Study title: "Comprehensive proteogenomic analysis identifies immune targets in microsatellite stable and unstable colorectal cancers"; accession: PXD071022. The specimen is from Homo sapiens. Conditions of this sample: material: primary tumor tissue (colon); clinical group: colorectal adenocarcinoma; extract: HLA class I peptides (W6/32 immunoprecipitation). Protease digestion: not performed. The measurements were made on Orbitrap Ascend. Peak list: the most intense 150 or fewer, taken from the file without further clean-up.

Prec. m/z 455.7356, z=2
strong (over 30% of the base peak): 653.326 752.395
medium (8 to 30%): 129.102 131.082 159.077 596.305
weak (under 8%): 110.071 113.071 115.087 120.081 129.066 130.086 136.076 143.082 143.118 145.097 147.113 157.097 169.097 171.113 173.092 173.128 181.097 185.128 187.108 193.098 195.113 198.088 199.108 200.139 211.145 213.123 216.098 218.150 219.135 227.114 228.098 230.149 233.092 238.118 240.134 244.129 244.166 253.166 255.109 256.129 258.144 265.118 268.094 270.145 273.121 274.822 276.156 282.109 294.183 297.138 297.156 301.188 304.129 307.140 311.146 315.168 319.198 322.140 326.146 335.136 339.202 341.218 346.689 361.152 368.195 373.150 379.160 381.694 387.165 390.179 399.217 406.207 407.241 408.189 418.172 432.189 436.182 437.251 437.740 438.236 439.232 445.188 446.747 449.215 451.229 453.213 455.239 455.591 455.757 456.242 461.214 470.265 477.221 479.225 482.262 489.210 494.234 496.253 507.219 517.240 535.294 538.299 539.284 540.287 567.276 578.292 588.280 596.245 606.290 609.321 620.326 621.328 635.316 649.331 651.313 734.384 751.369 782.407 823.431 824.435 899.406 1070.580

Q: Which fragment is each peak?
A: 129.10 [y_1-H2O+] | 130.09 [y_1-NH3+] | 131.08 [a_2+] | 136.08 [imm Y] | 143.12 [int(AV-CO)] | 145.10 [int(TA-CO)] | 147.11 [y_1+] | 157.10 [int(VG)] | 159.08 [b_2+] | 171.11 [int(AV)] | 173.09 [int(TA)] | 200.14 [y_2-H2O+] | 218.15 [y_2+] | 230.15 [a_3+] | 240.13 [b_3-H2O+] | 258.14 [b_3+] | 265.12 [int(YT)] | 270.15 [y_5++] | 297.16 [b_4-H2O+] | 301.19 [y_3-H2O+] | 304.13 [int(GYT-H2O)] | 315.17 [b_4+] | 319.20 [y_3+] | 322.14 [int(GYT)] | 335.14 [int(GGGY)] | 379.16 [int(GGYT)] | 482.26 [y_4+] | 539.28 [y_5+] | 540.29 [y_5+ M+1] | 578.29 [y_6-H2O+] | 596.31 [y_6+] | 635.32 [y_7-H2O+] | 653.33 [y_7+] | 734.38 [y_8-H2O+] | 752.40 [y_8+] | 823.43 [y_9+] | 824.44 [y_9+ M+1]

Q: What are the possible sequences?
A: SAVGGGYTAK
Reliability: secure
Close rivals: none close

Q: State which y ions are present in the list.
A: y1, y2, y3, y4, y5, y6, y7, y8 and y9.